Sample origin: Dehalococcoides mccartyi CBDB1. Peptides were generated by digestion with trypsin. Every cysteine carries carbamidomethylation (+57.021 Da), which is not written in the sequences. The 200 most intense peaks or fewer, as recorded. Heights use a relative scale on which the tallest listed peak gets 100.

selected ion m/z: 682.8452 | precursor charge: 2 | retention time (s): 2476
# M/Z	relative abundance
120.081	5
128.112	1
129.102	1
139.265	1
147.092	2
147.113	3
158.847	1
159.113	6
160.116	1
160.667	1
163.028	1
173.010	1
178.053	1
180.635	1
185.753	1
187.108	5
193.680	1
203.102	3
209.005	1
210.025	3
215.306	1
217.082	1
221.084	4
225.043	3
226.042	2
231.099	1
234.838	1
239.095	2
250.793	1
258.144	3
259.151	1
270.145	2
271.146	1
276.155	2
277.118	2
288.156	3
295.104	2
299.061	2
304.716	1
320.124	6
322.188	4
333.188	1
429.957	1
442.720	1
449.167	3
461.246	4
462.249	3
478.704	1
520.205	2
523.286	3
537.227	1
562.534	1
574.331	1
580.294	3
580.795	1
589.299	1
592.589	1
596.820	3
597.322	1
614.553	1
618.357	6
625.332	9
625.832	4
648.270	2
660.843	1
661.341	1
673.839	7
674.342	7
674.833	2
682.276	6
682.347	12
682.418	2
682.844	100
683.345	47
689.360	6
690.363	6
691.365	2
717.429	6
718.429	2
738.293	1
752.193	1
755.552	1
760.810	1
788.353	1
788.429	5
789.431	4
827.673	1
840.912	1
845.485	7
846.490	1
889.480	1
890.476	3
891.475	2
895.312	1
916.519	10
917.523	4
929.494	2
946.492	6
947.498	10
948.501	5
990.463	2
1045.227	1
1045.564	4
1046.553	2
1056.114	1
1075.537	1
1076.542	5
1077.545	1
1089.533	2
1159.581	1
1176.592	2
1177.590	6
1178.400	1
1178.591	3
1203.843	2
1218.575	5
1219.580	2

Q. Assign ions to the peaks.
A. 147.11 (y1), 276.16 (y2), 618.36 (y5), 717.43 (y6), 845.49 (y7), 916.52 (y8), 1045.56 (y9), 523.29 (y9++), 596.82 (y10++), 625.33 (y11++), 320.12 (b3), 449.17 (b4), 520.21 (b5), 990.46 (b9), 1089.53 (b10), 1218.58 (b11), 129.10 (y1-H2O), 258.14 (y2-H2O), 673.84 (precursor-H2O++), 682.84 (precursor++), 120.08 (imm F), 597.32 (y10++ 13C), 625.83 (y11++ 13C), 674.34 (precursor-H2O++ 13C), 683.35 (precursor++ 13C), 718.43 (y6 13C), 846.49 (y7 13C), 917.52 (y8 13C), 1219.58 (b11 13C)

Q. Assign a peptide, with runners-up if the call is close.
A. DGFEAQVSRVEK (confidence 99%)

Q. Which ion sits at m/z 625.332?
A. Ion: y11++. m/z: 625.332. Corresponds to the last 11 residues (GFEAQVSRVEK), charge 2+.